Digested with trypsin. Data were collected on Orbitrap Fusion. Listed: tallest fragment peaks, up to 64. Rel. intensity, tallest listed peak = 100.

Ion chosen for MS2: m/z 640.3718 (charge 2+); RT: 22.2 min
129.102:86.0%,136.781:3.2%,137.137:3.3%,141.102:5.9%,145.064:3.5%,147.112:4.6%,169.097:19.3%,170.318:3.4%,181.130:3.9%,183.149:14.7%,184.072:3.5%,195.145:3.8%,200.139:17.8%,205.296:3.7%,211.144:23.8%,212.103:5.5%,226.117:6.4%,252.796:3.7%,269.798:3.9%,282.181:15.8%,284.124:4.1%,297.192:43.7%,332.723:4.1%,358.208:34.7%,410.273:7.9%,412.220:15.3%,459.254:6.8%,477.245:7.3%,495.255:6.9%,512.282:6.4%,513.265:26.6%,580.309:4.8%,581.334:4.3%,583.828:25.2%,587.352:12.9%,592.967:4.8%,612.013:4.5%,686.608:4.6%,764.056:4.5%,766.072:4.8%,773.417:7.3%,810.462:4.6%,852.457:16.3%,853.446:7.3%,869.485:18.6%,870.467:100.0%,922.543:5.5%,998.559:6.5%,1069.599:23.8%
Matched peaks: y1 147.112, y3 358.208, y4 459.254, y5 587.352, y7 773.417, y8 870.467, y9 998.559, y10 1069.599, y11²⁺ 583.828, b2 211.144, b3 282.181, b4 410.273, b9 922.543, y1-H2O 129.102, y8-H2O 852.457, y8-NH3 853.446, a2 183.149, int(PA-CO) 141.102, int(PA) 169.097, int(AK) 200.139, int(PN) 212.103, int(PAN[+0.9840]) 284.124, int(PAK) 297.192, int(KPAN[+0.9840]) 412.220, int(PAN[+0.9840]KT) 513.265, int(PAKPAN[+0.9840]) 580.309
Plausible peptides:
1. IPAKPAN[+0.9840]KTPNK [firm, 98%]
Modified residues: deamidation on N7
Calculated monoisotopic mass: 1278.7296 Da
Backbone bonds with an ion: 9 of 11
Measured neutral mass: 1278.729 Da
Order not shown by the fragments: A6-N7, P10-N11